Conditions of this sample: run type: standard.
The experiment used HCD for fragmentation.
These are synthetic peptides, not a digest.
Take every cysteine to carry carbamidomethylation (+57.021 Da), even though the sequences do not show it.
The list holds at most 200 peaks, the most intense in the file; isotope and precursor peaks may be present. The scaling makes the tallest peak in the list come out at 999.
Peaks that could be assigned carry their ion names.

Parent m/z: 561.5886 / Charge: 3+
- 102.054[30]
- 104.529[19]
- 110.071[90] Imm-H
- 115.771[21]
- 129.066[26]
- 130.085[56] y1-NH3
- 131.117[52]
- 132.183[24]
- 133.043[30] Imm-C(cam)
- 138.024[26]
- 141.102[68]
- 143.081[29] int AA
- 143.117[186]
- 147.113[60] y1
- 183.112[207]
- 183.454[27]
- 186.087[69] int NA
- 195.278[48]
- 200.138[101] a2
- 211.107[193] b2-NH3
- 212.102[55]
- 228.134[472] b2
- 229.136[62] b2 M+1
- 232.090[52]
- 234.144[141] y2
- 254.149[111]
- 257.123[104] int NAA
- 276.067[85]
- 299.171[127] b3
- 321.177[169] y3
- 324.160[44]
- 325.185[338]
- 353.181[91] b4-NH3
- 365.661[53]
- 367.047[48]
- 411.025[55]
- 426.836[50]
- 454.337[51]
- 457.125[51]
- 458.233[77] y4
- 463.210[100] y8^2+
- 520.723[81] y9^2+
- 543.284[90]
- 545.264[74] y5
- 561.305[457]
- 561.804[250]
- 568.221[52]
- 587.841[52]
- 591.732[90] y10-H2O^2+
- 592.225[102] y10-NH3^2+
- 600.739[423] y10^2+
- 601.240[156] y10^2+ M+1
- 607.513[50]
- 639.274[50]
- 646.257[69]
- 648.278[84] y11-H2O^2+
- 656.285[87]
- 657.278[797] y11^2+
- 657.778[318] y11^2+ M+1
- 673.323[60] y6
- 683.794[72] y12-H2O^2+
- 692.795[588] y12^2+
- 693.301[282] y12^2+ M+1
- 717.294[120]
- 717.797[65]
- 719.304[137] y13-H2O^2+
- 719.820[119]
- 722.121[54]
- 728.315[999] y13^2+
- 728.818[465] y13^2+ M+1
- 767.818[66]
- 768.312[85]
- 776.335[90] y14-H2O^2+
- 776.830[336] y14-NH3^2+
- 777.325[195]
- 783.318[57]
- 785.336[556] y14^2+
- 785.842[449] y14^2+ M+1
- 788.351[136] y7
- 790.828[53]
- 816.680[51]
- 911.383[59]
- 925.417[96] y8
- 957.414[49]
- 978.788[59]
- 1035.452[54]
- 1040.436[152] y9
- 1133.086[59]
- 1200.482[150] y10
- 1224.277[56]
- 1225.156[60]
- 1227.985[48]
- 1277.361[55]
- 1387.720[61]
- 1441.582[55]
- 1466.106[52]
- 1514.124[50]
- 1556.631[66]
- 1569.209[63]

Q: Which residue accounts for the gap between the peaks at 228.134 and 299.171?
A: Spacing 71.037 -> alanine (A), residue mass 71.037.

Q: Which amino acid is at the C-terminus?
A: Residue: lysine (K).

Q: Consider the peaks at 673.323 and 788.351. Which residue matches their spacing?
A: The gap equals 115.028 and corresponds to aspartate (D), which has a residue mass of 115.027.

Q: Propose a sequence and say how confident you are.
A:
1. LNAALCDHDQSHSSK, confident

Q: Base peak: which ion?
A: mz=728.315; ion=y13^2+; description=the last 13 residues (AALCDHDQSHSSK), charge 2+

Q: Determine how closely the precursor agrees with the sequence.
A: The theoretical m/z is 561.5899, which gives an error of -2.3 ppm.